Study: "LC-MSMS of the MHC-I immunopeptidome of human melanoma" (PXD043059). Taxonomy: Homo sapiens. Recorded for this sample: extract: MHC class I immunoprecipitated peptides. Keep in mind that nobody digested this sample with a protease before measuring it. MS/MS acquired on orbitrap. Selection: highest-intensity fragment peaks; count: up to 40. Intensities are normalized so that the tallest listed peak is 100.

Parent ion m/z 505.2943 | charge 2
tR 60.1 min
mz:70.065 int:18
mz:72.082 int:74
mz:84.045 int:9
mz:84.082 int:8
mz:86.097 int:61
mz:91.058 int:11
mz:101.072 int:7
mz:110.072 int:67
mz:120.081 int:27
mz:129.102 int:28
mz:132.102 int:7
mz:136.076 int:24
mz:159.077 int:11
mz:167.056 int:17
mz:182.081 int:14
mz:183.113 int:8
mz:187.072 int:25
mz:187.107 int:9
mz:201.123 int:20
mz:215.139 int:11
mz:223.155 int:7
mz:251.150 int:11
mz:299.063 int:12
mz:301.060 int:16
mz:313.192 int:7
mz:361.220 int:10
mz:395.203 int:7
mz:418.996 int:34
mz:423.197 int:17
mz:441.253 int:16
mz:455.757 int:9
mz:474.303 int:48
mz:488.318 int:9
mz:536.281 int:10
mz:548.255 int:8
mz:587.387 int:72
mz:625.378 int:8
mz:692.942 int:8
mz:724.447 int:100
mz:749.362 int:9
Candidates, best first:
1. DAVHLISRV - almost certain, 99%
Molecular formula: C44H76N14O13
Monoisotopic mass: 1008.5716 Da
Bond coverage: 5 of 8
From protein: Disintegrin and metalloproteinase domain-containing protein 23 (ADAM23, O75077)
Location: 384-392
Neutral mass: 1008.574 Da
Peak annotations: [(361.220, "y3 +SRV"), (474.303, "y4 +I"), (587.387, "y5 +L"), (724.447, "y6 +H"), (187.072, "b2 +DA"), (423.197, "b4 +VH"), (536.281, "b5 +L"), (159.077, "a2"), (395.203, "a4"), (183.113, "internal IS-H2O"), (201.123, "internal IS"), (223.155, "internal HL-CO"), (251.150, "internal HL"), (72.082, "immonium V"), (86.097, "immonium L/I"), (110.072, "immonium H")]